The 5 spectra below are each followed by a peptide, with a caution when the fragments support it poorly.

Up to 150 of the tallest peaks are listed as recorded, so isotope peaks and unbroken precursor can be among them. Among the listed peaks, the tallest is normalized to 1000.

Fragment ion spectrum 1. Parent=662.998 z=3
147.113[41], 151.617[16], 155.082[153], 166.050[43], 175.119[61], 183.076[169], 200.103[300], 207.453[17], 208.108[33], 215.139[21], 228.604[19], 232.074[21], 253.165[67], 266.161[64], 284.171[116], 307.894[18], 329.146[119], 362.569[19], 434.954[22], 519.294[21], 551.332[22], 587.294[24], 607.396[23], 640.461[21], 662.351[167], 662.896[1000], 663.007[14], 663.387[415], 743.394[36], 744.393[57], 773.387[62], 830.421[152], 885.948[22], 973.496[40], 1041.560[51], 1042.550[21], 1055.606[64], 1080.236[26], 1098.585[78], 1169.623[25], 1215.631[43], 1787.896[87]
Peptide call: AQEIAC(cam)VLEHYNFKHK
Conf.: 0.90
Modifications: carbamidomethylation on C6
Elemental formula: C89H135N25O25S
Monoisotopic mass: 1985.9782 Da
Protein: Putative beta-lactamase domain protein (NVIE_022450, A0A060HSR7)
Residues: 228-243
Organism: Nitrososphaera viennensis
Interpreted peaks: y1 +K = 147.113 | y2 +H = 284.171 | y7 = 973.496 | y9 +LE = 1215.631 | y12^2 +AC(cam)V = 773.387 | y14 +EI = 1787.896 | b2 +AQ = 200.103 | b3 +E = 329.146 | y2-18 = 266.161 | b2-17 = 183.076 | internal-AC(cam) = 232.074

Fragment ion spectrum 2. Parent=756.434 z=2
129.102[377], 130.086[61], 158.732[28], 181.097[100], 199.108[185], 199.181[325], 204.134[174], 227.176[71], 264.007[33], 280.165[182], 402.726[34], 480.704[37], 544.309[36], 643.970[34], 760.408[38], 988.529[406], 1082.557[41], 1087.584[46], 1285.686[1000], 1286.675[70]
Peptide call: LIPTVPMRGTLEGK
Conf.: 0.90
Modifications: none
Elemental formula: C67H118N18O19S
Monoisotopic mass: 1510.8541 Da
Protein: Putative agmatinase (NVIE_008350, A0A060HHL2)
Residues: 58-71
Organism: Nitrososphaera viennensis
Interpreted peaks: y2 +GK = 204.134 | y9 = 988.529 | y10 +V = 1087.584 | y10^2 = 544.309 | y12 +PT = 1285.686 | b2 +LI = 227.176 | y1-18 = 129.102 | y1-17 = 130.086 | a2 = 199.181 | internal-PT-18 = 181.097 | internal-PT = 199.108

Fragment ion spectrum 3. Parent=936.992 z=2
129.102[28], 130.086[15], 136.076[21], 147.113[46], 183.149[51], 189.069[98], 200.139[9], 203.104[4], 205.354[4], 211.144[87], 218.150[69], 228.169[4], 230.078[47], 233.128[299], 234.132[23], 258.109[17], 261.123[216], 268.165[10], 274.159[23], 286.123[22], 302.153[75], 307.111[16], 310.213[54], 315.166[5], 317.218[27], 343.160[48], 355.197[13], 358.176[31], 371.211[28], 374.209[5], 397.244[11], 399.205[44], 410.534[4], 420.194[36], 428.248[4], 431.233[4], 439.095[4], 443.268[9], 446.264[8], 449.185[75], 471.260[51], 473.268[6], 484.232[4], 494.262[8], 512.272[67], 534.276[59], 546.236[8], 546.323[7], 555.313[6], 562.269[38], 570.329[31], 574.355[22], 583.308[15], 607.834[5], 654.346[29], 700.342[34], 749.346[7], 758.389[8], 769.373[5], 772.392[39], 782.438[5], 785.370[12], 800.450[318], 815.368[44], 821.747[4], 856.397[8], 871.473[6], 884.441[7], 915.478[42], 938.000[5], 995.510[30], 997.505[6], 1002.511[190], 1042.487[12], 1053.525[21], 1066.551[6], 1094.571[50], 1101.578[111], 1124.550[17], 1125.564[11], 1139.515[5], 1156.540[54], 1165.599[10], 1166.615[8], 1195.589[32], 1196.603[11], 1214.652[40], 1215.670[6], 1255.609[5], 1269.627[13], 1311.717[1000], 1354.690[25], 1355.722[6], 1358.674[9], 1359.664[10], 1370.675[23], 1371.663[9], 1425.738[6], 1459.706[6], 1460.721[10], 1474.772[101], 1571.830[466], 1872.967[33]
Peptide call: MGIPYPLVSDPEKEVAK
Conf.: 0.99
Modifications: none
Elemental formula: C85H137N19O26S
Monoisotopic mass: 1871.9703 Da
Protein: thioredoxin-dependent peroxiredoxin (NVIE_011770, A0A060HJJ0)
Residues: 86-102
Organism: Nitrososphaera viennensis
Interpreted peaks: y1 +K = 147.113 | y2 +A = 218.150 | y3 +V = 317.218 | y4 +E = 446.264 | y5 +K = 574.355 | y7 +PE = 800.450 | y8 +D = 915.478 | y9 +S = 1002.511 | y10 +V = 1101.578 | y11 +L = 1214.652 | y11^2 = 607.834 | y12 +P = 1311.717 | y13 +Y = 1474.772 | y14 +P = 1571.830 | b2 +MG = 189.069 | b3 +I = 302.153 | b4 +P = 399.205 | b5 +Y = 562.269 | b8 +PLV = 871.473 | y1-18 = 129.102 | y1-17 = 130.086 | y2-18 = 200.139 | y4-18 = 428.248 | y7-18 = 782.438 | a3 = 274.159 | a4 = 371.211 | a5 = 534.276 | p = 1872.967 | internal-IP-28 = 183.149 | internal-IP = 211.144 | internal-PY-28 = 233.128 | internal-PY = 261.123 | internal-GIP = 268.165 | internal-PLV = 310.213 | internal-PEK = 355.197 | internal-PYP = 358.176 | internal-IPY = 374.209 | internal-PLVS = 397.244 | internal-IPYP = 471.260 | internal-PLVSD = 512.272 | internal-PYPLV = 570.329 | internal-PEKEV = 583.308 | internal-PEKEVA = 654.346 | Imm-Y = 136.076 | internal-PY-28 13C = 234.132

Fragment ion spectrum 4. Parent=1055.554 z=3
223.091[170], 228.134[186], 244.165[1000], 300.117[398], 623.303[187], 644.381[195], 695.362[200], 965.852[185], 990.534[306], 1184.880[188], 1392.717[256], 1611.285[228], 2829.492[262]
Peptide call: RIGFAVTGTSPSDVASLIDSNTEFVIGSVPK
Conf.: 0.60
Interpreted peaks: y2 +PK = 244.165 | y13 = 1392.717 | b6 = 644.381 | b10 = 990.534 | internal-PSD = 300.117

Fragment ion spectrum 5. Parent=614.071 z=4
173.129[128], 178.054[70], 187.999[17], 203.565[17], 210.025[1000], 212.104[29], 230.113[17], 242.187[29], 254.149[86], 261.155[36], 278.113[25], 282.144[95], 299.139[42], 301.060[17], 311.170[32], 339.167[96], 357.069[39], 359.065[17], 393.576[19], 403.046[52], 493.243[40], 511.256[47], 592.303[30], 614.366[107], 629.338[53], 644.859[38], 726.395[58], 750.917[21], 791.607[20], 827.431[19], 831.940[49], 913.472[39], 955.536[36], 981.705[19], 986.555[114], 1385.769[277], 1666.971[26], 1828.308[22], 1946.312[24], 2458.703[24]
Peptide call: EGIGATVYYNPPVHKTPYYRK
Conf.: 0.90
Modifications: none
Elemental formula: C115H169N29O31
Monoisotopic mass: 2452.2539 Da
Protein: Putative PLP-dependent glutamine-scyllo-inositol transaminase (NVIE_023850, A0A060HT36)
Residues: 304-324
Organism: Nitrososphaera viennensis
Interpreted peaks: y4 = 629.338 | y5 +P = 726.395 | y6 +T = 827.431 | y7 +K = 955.536 | y10^2 +PVH = 644.859 | y11 +P = 1385.769 | y13^2 +YN = 831.940 | y14^2 +Y = 913.472 | b3-18 = 282.144 | b4-18 = 339.167 | b6-18 = 511.256 | internal-GAT-18 = 212.104 | internal-GAT = 230.113

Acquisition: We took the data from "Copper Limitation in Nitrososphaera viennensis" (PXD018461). The sample analysed here came from Nitrososphaera viennensis EN76. Enzyme used for proteolysis: trypsin. Mass spectrometer: Q Exactive Plus. Processing: isotope clusters collapsed and converted to charge 1; other peaks left as measured.